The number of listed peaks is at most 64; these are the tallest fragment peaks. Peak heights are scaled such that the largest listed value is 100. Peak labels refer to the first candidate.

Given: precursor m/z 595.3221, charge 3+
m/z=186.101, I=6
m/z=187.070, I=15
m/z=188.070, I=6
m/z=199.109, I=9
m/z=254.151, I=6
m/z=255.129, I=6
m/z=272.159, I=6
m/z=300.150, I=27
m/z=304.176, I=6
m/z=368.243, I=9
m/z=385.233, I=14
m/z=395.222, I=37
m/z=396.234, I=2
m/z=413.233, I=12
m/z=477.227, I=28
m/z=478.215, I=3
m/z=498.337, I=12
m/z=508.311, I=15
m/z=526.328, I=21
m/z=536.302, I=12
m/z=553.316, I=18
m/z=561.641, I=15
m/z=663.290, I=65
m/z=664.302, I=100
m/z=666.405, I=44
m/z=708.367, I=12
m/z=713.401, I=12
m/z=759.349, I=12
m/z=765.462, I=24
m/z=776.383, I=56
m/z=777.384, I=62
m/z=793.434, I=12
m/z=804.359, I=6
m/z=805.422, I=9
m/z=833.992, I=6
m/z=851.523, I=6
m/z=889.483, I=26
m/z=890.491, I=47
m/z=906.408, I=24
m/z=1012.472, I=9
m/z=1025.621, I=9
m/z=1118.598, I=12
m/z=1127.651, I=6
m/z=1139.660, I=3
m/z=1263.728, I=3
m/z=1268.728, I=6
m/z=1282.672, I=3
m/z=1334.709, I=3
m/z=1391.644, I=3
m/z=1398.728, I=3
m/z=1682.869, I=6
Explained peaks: y4 = 553.316; y5 +I = 666.405; y6 +V = 765.462; y8 +FL = 1025.621; y9 +N = 1139.660; y10 +E = 1268.728; y11^2 +M[Oxidation] = 708.367; y13^2 +GL = 793.434; y14^3 +P = 561.641; b2 +TP = 199.109; b7 = 759.349; b8 +F = 906.408; b14^2 = 805.422; y4-NH3 = 536.302; y11-NH3 = 1398.728
Suggested sequence: TPGLM[Oxidation]ENFLVIHQLR 99%
Mods: oxidation on M5
Calculated mass: 1782.9451 Da
Precursor mass error: -0.3 ppm
Share of listed intensity explained: 24%
Backbone bonds with an ion: 11 of 14
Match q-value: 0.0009

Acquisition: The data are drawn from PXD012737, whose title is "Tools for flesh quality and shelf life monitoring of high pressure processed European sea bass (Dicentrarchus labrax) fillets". Sample species: Dicentrarchus labrax. Experimental condition: run type: pooled QC. Proteins were cut into peptides with trypsin. Mass spectrometer used: TripleTOF 5600.